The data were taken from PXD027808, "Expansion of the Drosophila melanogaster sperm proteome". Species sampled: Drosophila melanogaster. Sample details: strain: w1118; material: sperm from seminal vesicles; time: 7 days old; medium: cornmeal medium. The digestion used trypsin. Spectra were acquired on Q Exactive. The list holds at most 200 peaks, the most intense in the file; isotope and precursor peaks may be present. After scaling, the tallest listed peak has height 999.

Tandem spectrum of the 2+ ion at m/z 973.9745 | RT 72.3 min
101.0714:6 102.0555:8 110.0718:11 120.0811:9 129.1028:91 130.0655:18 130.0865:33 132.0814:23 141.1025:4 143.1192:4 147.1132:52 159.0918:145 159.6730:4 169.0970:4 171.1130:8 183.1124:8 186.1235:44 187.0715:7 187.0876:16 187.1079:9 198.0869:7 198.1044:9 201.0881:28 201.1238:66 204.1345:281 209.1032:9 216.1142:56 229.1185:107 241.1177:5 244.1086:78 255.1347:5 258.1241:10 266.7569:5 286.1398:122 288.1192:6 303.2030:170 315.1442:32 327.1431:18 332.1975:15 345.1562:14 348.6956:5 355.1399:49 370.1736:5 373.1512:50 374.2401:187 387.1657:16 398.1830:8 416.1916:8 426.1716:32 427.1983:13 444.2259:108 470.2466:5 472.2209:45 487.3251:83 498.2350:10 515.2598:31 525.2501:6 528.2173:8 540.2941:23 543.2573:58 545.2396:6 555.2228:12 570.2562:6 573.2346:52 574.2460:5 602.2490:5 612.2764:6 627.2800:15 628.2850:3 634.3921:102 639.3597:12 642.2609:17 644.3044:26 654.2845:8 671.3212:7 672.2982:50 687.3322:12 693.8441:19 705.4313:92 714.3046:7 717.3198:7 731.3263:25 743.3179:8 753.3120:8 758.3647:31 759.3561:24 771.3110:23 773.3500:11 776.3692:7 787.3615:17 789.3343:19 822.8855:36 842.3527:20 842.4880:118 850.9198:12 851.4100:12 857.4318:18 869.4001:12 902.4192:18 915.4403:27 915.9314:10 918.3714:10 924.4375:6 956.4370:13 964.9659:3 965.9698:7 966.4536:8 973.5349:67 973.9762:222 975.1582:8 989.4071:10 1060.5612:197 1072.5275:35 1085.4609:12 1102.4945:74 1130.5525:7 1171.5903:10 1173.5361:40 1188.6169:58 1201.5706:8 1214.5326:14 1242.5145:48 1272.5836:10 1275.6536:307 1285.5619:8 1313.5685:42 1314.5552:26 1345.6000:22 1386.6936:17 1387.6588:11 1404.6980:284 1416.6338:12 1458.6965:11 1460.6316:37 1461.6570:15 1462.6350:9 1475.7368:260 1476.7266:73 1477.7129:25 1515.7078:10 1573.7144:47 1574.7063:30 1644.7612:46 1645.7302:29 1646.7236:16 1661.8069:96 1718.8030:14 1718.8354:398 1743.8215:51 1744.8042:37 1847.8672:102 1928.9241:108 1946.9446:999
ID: VEGWAESQSMHAFLAVGK (confidence 99%)
Elemental formula: C87H131N23O26S | Calculated mass: 1945.9356 Da | Intensity explained: 81% | Backbone bonds with an ion: 16 of 17 | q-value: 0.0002 | Observed mass: 1945.934 Da | Residues whose order the peaks leave open: S9-M10
Peak annotations: 147.11 -> y1 | 204.13 -> y2 | 303.20 -> y3 | 374.24 -> y4 | 487.33 -> y5 | 634.39 -> y6 | 705.43 -> y7 | 842.49 -> y8 | 1060.56 -> y10 | 1188.62 -> y11 | 1275.65 -> y12 | 1404.70 -> y13 | 1475.74 -> y14 | 1661.81 -> y15 | 1718.84 -> y16 | 1847.87 -> y17 | 924.44 -> y17^2 | 229.12 -> b2 | 286.14 -> b3 | 472.22 -> b4 | 543.26 -> b5 | 672.30 -> b6 | 1242.51 -> b11 | 1313.57 -> b12 | 1460.63 -> b13 | 1573.71 -> b14 | 787.36 -> b14^2 | 1644.76 -> b15 | 822.89 -> b15^2 | 1743.82 -> b16 | 129.10 -> y1-H2O | 130.09 -> y1-NH3 | 186.12 -> y2-H2O | 187.11 -> y2-NH3 | 1171.59 -> y11-NH3 | 1386.69 -> y13-H2O | 1387.66 -> y13-NH3 | 693.84 -> y13-H2O^2 | 1458.70 -> y14-NH3 | 850.92 -> y16-H2O^2 | 851.41 -> y16-NH3^2 | 915.44 -> y17-H2O^2 | 525.25 -> b5-H2O | 654.28 -> b6-H2O | 201.12 -> a2 | 444.23 -> a4 | 515.26 -> a5 | 644.30 -> a6 | 1214.53 -> a11 | 1285.56 -> a12 | 964.97 -> precursor-H2O^2 | 973.98 -> precursor^2 | 1946.94 -> precursor | 143.12 -> int(AV-CO) | 171.11 -> int(AV) | 187.07 -> int(EG) | 201.09 -> int(AE) | 209.10 -> int(HA) | 216.11 -> int(GW-CO) | 244.11 -> int(GW) | 258.12 -> int(WA) | 288.12 -> int(AES) | 315.14 -> int(GWA) | 332.20 -> int(AFL) | 355.14 -> int(EGW-H2O) | 373.15 -> int(EGW) | 387.17 -> int(WAE) | 101.07 -> Q immonium | 102.06 -> E immonium | 110.07 -> H immonium | 120.08 -> F immonium | 159.09 -> W immonium | 1574.71 -> b14 M+1